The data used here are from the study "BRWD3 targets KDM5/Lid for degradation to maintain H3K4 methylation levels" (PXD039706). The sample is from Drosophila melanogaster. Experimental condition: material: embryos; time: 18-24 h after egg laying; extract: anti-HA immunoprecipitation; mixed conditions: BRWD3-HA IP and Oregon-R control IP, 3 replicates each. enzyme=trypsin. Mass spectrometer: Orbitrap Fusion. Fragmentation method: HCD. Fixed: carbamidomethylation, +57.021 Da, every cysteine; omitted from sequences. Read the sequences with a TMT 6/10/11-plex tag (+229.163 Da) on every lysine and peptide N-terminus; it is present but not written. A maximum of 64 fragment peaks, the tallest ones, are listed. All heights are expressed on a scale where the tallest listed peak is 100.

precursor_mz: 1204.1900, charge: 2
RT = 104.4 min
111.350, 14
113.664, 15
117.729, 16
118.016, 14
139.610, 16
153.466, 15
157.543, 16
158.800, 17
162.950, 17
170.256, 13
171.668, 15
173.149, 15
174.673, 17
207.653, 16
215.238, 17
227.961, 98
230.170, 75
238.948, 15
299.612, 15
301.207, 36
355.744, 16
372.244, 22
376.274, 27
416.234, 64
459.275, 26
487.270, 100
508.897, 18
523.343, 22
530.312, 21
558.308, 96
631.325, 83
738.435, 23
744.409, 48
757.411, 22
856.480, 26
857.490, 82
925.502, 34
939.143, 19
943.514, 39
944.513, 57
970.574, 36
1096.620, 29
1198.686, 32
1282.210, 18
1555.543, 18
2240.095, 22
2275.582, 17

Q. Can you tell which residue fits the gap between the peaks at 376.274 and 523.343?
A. Between the peaks lies a gap of 147.069, matching phenylalanine (F), for which the residue mass is 147.068.

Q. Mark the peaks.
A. 376.274 y1 +K | 523.343 y2 +F | 738.435 y4 +TN | 1096.620 y8 | 301.207 b1 +A | 372.244 b2 +A | 459.275 b3 +S | 631.325 b5 +GD | 744.409 b6 +L | 857.490 b7 +I | 970.574 b8 +I | 1198.686 b10 +ID | 230.170 tag ion

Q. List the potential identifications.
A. {"AASGDLIIIDLGSTLTNFK": "probable, 90%"}

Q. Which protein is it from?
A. Vitellogenin-3 (Yp3, P06607), residues 190 to 208; it is shared, with other genes numbering 1.

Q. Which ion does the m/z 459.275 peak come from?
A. The annotation at m/z 459.275 is b3, which stands for the first 3 residues (AAS), charge 1+.